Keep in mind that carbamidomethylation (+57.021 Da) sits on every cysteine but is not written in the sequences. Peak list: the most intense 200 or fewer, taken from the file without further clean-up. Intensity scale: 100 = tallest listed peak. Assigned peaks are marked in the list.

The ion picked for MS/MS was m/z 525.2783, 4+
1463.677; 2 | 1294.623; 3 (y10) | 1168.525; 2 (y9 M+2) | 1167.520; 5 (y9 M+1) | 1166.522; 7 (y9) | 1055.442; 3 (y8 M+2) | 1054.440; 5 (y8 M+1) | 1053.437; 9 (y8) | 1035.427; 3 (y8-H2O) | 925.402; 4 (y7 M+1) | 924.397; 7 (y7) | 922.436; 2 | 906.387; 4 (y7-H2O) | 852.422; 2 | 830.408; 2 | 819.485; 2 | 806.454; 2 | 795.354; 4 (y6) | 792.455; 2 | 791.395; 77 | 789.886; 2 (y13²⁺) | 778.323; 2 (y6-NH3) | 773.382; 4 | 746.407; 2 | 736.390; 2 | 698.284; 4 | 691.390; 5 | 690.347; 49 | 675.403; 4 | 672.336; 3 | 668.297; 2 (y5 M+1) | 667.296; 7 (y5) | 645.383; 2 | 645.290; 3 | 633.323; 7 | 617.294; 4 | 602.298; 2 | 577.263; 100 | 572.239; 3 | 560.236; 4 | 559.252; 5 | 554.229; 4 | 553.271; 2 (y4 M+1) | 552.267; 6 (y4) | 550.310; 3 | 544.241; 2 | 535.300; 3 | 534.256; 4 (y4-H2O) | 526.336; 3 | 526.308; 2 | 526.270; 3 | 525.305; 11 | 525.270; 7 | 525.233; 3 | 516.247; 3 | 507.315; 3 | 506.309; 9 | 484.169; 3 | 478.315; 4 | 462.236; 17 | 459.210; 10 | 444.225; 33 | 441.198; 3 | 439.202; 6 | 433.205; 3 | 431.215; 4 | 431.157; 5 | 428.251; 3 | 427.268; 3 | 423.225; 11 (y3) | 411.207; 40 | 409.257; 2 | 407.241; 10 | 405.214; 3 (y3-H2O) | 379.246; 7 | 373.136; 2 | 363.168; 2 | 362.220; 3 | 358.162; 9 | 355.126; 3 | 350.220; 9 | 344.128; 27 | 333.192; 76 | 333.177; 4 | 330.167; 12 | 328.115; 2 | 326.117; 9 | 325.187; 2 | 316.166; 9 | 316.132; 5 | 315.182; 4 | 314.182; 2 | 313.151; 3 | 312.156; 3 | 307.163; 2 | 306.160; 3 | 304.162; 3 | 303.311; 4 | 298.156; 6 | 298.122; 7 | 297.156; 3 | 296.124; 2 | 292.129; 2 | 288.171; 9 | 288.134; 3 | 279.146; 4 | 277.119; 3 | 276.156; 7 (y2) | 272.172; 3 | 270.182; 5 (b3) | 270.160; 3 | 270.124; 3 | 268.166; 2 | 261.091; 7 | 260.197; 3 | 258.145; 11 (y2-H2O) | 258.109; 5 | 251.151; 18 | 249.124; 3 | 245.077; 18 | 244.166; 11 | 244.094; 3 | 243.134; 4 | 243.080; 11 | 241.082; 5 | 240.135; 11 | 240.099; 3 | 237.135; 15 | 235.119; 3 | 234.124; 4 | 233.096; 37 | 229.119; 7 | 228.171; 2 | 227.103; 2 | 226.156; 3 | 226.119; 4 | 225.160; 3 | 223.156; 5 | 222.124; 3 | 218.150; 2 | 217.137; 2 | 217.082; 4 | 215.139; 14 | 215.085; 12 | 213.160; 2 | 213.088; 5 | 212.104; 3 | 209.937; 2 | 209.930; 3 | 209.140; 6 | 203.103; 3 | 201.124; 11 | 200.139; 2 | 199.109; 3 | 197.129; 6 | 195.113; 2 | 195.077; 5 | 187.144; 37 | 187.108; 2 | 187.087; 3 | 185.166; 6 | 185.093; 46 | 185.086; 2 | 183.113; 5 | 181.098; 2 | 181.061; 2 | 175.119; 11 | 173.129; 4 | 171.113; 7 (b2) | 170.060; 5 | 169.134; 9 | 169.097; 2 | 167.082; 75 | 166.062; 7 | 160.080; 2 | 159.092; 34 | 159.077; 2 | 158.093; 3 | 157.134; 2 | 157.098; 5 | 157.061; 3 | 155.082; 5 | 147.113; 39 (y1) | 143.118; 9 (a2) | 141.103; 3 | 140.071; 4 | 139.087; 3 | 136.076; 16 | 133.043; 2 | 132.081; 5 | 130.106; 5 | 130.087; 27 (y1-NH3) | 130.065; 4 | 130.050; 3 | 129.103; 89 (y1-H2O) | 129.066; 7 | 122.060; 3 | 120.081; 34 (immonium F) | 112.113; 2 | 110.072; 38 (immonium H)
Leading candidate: LGVLHVGQKLEEQDEFEK
How sure: 99%
Lower-ranked matches: none in contention
Chemical formula: C93H148N24O31 | Calculated mass: 2097.0742 Da | Mass error: +4.7 ppm | Share of listed intensity explained: 21% | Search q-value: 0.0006 | Taxon: Mus musculus | Measured neutral mass: 2097.084 Da

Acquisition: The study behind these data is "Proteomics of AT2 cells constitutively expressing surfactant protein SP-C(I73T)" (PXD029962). Sample organism: Mus musculus. Conditions of this sample: strain: C57BL/6J; material: isolated lung alveolar type 2 cells; genotype: Sftpc I73T knock-in with Emc3 deletion in AT2 cells (I73T/CreERT;Emc3 flox/flox). Protease: trypsin. Precursors were fragmented using HCD; instrument: Q Exactive HF.